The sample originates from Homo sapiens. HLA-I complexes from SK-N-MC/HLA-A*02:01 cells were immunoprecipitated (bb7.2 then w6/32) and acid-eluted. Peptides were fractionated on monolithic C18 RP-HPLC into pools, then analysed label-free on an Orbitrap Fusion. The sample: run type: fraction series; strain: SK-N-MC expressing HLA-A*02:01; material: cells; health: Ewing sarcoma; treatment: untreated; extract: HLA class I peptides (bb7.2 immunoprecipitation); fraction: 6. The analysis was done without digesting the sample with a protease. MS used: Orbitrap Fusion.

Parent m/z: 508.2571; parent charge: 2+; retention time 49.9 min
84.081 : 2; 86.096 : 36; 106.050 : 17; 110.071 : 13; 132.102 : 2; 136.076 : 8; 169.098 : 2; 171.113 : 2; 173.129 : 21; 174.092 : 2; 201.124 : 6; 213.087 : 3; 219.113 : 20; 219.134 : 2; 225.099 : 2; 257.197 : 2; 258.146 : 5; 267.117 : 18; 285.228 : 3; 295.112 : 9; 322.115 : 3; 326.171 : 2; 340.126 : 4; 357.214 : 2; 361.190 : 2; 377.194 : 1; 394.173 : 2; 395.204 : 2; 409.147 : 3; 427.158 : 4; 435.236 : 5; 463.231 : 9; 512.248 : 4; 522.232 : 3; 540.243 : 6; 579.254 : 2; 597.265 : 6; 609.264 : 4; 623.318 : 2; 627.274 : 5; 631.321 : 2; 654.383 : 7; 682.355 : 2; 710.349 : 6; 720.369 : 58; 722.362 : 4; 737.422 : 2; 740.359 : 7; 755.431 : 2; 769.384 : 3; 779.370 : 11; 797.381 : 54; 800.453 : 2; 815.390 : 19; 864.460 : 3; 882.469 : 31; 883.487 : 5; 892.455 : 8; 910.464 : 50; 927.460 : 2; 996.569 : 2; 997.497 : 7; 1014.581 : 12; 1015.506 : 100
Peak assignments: 106.050 = y_1 | 219.134 = y_2 | 815.390 = y_8 | 201.124 = b_2 | 540.243 = b_5 | 627.274 = b_6 | 740.359 = b_7 | 797.381 = b_8 | 910.464 = b_9 | 258.146 = y_3-H2O | 710.349 = y_7-H2O | 522.232 = b_5-H2O | 609.264 = b_6-H2O | 779.370 = b_8-H2O | 892.455 = b_9-H2O | 173.129 = a_2 | 512.248 = a_5 | 769.384 = a_8 | 882.469 = a_9 | 1015.506 = p | 171.113 = int(LG) | 225.099 = int(HS) | 322.115 = int(SDH-H2O) | 340.126 = int(SDH) | 395.204 = int(HSLG) | 427.158 = int(SDHS) | 86.096 = immonium L/I | 110.071 = immonium H
Sequence: SLSDHSLGIS
Posterior probability: 98%
Molecular formula: C42H70N12O17
Calculated mass: 1014.4982 Da
Explained intensity: 66%
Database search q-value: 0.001
Protein: DNA-binding protein inhibitor ID-2 (ID2, Q02363)
Residues: 14-23
Organism: Homo sapiens
Order not fixed by the main ion series: S1-L2, S3-H5